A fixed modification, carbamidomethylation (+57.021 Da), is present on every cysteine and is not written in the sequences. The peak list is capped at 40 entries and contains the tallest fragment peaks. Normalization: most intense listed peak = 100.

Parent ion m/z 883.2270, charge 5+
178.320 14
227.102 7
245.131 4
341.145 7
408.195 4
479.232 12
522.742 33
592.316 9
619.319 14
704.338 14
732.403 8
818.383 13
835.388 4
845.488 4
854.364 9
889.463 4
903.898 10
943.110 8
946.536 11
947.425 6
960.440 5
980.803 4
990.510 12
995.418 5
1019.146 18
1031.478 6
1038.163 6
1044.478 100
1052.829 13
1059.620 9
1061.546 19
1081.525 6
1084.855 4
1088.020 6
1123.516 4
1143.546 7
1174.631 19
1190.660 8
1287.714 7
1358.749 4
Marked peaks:
227.102: internal-PE
341.145: internal-PEN
522.742: y9++
704.338: y6+
818.383: y7+
835.388: b7+
854.364: b15++
903.898: b16++
943.110: b26+++
947.425: y8+
960.440: b17++
980.803: b27+++
995.418: b8+
1019.146: b28+++
1031.478: b19++
1044.478: y9+
1052.829: b29+++
1088.020: b20++
1123.516: b9+
1143.546: y10+
Best match: RGACNYLCKPADADDVLAALLSEHADLDTLVPENPMSVDR (90%)
Modified residues: only the fixed ones
Elemental formula: C186H299N53O65S3
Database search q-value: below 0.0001

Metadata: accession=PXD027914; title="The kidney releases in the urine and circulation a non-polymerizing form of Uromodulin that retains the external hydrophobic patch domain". Sample conditions: organism: Homo sapiens; method: Orbitrap Fusion Lumos, trypsin digest, EThcD. The proteins underwent trypsin digestion. Fragmentation by HCD.